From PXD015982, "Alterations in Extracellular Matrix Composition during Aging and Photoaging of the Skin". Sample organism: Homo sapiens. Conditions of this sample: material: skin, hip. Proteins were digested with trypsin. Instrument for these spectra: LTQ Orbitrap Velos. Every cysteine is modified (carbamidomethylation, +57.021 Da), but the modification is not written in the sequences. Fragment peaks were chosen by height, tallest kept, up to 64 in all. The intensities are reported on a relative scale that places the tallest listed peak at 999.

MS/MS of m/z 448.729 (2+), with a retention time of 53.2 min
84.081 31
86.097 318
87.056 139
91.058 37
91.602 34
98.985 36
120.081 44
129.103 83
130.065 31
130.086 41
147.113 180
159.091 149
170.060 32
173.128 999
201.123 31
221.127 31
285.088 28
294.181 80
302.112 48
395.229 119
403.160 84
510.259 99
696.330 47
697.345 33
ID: SLWDTFK - 0.99
Modifications: none; Bonds covered: 5 of 6; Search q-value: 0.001; From protein: Collagen alpha-5(VI) chain (COL6A5, A8TX70); Location: 1289-1295; Precursor neutral mass: 895.443 Da; Order taken from the database: S1-L2
Interpreted peaks: 84.08 is imm K-NH3; 86.10 is imm L/I; 120.08 is imm F; 129.10 is y(1)-H2O; 130.09 is y(1)-NH3; 147.11 is y(1); 159.09 is imm W; 173.13 is a(2); 201.12 is b(2); 294.18 is y(2); 302.11 is internal-WD; 395.23 is y(3); 403.16 is internal-WDT; 510.26 is y(4); 696.33 is y(5)